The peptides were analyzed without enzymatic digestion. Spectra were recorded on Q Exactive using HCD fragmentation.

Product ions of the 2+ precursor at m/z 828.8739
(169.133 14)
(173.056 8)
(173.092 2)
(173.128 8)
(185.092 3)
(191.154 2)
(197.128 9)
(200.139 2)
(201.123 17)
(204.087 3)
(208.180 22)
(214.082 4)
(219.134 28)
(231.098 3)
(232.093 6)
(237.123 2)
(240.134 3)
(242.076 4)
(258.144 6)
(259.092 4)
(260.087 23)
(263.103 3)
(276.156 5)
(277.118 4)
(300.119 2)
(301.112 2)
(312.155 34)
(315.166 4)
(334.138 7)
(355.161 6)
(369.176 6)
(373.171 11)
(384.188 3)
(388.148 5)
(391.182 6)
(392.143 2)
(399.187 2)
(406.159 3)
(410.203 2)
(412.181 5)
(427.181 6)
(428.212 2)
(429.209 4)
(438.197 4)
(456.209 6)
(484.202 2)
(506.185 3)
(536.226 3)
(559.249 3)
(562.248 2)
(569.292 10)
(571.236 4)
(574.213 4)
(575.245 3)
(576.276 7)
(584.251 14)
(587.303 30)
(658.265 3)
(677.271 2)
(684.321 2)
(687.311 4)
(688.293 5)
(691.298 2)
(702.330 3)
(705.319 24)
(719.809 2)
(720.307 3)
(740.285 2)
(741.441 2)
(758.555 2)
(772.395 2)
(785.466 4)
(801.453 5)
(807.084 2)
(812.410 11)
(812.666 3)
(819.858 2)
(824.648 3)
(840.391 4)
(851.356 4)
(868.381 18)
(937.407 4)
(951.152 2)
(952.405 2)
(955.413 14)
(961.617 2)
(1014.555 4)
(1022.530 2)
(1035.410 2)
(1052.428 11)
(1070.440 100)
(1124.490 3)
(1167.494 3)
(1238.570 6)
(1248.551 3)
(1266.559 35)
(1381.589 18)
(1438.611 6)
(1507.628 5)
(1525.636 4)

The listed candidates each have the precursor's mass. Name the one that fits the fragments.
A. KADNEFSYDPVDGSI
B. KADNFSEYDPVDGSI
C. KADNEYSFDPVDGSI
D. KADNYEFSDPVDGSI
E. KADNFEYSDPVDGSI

E
For the b and y ions, the match counts are 19 for A, 19 for B, 18 for C, 19 for D and 21 for E.

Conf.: 99%
Ions assigned:
219.134,y(2)
276.156,y(3)
391.182,y(4)
587.303,y(6)
702.330,y(7)
200.139,b(2)
315.166,b(3)
429.209,b(4)
576.276,b(5)
705.319,b(6)
868.381,b(7)
955.413,b(8)
1070.440,b(9)
1167.494,b(10)
584.251,b(10)++
1266.559,b(11)
1381.589,b(12)
691.298,b(12)++
1438.611,b(13)
719.809,b(13)++
1525.636,b(14)
201.123,y(2)-H2O
258.144,y(3)-H2O
373.171,y(4)-H2O
569.292,y(6)-H2O
684.321,y(7)-H2O
412.181,b(4)-NH3
559.249,b(5)-NH3
687.311,b(6)-H2O
688.293,b(6)-NH3
851.356,b(7)-NH3
937.407,b(8)-H2O
1052.428,b(9)-H2O
575.245,b(10)-H2O++
1248.551,b(11)-H2O
1507.628,b(14)-H2O
840.391,a(7)
1238.570,a(11)
169.133,internal PV-CO
173.056,internal DG
197.128,internal PV
242.076,internal DGS-H2O
260.087,internal DGS
277.118,internal FE
300.119,internal SDP
301.112,internal ADN
312.155,internal DPV
369.176,internal PVDG
399.187,internal SDPV
427.181,internal DPVD
456.209,internal PVDGS
506.185,internal DNFE
720.307,b(13)++ iso1